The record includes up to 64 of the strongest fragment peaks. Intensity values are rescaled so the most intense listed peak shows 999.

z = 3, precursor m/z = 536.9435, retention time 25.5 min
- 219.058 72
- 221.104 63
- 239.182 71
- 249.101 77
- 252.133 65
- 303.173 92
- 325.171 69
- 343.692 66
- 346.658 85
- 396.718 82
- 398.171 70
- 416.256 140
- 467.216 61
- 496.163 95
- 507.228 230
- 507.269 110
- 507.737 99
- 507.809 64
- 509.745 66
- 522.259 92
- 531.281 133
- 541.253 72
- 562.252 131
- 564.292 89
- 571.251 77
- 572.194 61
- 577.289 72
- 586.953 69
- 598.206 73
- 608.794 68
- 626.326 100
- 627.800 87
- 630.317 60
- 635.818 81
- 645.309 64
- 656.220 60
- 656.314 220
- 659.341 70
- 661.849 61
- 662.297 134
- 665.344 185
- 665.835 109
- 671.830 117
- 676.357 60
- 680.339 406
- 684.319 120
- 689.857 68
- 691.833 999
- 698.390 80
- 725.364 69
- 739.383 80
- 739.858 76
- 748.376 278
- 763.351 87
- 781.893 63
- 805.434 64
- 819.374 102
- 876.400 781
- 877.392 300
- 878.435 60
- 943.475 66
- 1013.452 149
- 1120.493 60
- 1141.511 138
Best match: LIAGIQHGC(cam)QDIGAR
How sure: almost certain
Mods: carbamidomethylation on C9 | Theoretical neutral mass: 1607.8202 Da | Share of listed intensity explained: 48% | Bond coverage: 12 of 14 | Taxon: Homo sapiens | Peptide ends: one end was not made by the enzyme | Order not fixed by the main ion series: G13-R15
Fragment ions:
- 219.058 72 = ?
- 221.104 63 = ?
- 239.182 71 = ?
- 249.101 77 = ?
- 252.133 65 = ?
- 303.173 92 = y3
- 325.171 69 = ?
- 343.692 66 = ?
- 346.658 85 = ?
- 396.718 82 = ?
- 398.171 70 = ?
- 416.256 140 = y4
- 467.216 61 = ?
- 496.163 95 = ?
- 507.228 230 = y9^2
- 507.269 110 = ?
- 507.737 99 = ?
- 507.809 64 = ?
- 509.745 66 = ?
- 522.259 92 = ?
- 531.281 133 = y5
- 541.253 72 = ?
- 562.252 131 = y10-H2O^2
- 564.292 89 = ?
- 571.251 77 = y10^2
- 572.194 61 = ?
- 577.289 72 = ?
- 586.953 69 = ?
- 598.206 73 = ?
- 608.794 68 = ?
- 626.326 100 = ?
- 627.800 87 = y11^2
- 630.317 60 = ?
- 635.818 81 = ?
- 645.309 64 = b12-NH3^2
- 656.220 60 = ?
- 656.314 220 = y12^2
- 659.341 70 = y6
- 661.849 61 = ?
- 662.297 134 = ?
- 665.344 185 = ?
- 665.835 109 = ?
- 671.830 117 = ?
- 676.357 60 = ?
- 680.339 406 = ?
- 684.319 120 = ?
- 689.857 68 = ?
- 691.833 999 = y13^2
- 698.390 80 = ?
- 725.364 69 = ?
- 739.383 80 = y14-H2O^2
- 739.858 76 = y14-NH3^2
- 748.376 278 = y14^2
- 763.351 87 = ?
- 781.893 63 = ?
- 805.434 64 = ?
- 819.374 102 = y7
- 876.400 781 = y8
- 877.392 300 = ?
- 878.435 60 = ?
- 943.475 66 = ?
- 1013.452 149 = y9
- 1120.493 60 = ?
- 1141.511 138 = y10

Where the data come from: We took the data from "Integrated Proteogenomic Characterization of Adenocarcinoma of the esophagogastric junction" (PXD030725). In terms of species, the sample is from Homo sapiens. Experimental condition: material: esophagogastric junction tissue. The protease here was trypsin. These spectra were measured on autoflex.